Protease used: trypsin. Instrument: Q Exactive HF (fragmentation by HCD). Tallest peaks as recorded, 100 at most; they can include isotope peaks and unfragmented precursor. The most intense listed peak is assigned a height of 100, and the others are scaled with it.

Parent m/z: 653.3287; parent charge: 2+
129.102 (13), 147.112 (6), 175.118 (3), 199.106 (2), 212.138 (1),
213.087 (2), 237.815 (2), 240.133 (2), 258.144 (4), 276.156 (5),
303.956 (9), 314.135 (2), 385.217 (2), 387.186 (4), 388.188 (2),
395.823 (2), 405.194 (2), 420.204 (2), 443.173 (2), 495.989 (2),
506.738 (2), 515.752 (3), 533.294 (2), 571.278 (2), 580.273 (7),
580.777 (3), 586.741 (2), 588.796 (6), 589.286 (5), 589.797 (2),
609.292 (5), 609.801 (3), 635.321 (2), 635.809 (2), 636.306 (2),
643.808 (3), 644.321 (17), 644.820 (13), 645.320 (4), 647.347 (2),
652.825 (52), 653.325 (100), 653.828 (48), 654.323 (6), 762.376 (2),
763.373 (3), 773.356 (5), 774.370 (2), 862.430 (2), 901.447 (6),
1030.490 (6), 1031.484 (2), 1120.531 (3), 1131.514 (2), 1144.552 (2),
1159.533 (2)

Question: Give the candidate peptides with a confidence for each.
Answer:
* ERVEQMKEEK (95%)

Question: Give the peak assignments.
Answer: precursor^2+ 653.325 | precursor^2+ M+1 653.828 | precursor-18^2+ 644.321 | y1-18 129.102 | precursor-18^2+ M+1 644.820 | b9^2+ 580.273 | b7 901.447 | b8 1030.490 | y1 147.112 | y9^2+ 588.796 | y2 276.156 | b6 773.356 | precursor-18^2+ M+2 645.320 | b6^2+ 387.186 | y2-18 258.144 | b8^2+ 515.752 | b9^2+ M+1 580.777 | y6-18 774.370 | b9 1159.533 | y4 533.294 | b9-18^2+ 571.278 | b3 385.217 | b8-18^2+ 506.738 | b8 M+1 1031.484 | y3 405.194

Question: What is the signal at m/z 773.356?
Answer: The peak at m/z 773.356 belongs to b6, i.e. the first 6 residues (ERVEQM), charge 1+.